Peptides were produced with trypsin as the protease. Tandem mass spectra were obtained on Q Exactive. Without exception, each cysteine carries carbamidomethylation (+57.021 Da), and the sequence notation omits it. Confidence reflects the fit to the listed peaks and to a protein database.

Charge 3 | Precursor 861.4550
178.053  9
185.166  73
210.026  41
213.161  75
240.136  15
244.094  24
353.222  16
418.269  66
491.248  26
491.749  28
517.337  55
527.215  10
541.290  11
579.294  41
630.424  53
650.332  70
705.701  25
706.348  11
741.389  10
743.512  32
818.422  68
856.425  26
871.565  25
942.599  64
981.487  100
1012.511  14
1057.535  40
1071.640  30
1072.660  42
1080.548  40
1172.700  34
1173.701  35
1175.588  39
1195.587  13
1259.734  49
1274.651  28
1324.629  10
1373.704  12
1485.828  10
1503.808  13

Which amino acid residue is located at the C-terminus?
Lysine, written K.

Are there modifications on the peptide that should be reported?
The answer is no.

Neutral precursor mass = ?
Mass (neutral) 2581.343 Da, computed as (m/z − 1.00728) × 3.

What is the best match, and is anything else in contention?
AIHQEAPAYVDQSTEAQILVTGIK
Confidence: 0.99

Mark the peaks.
185.17: int LV-CO
213.16: int LV
240.14: int APA
244.09: int DQ
418.27: y4
491.25: b9++
491.75: b9++ isotope
517.34: y5
579.29: b5
630.42: y6
650.33: b6
743.51: y7
818.42: b8
871.57: y8
942.60: y9
981.49: b9
1071.64: y10
1080.55: b10
1172.70: y11
1173.70: y11 isotope
1195.59: b11
1259.73: y12

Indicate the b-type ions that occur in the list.
b5, b6, b8, b9, b10 and b11.

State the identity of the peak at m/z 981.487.
At m/z 981.487 the ion is b9, which denotes the first 9 residues (AIHQEAPAY), charge 1+.

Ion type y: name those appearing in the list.
y4, y5, y6, y7, y8, y9, y10, y11 and y12.

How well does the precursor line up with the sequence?
The error is +1.7 ppm relative to the theoretical m/z of 861.4535.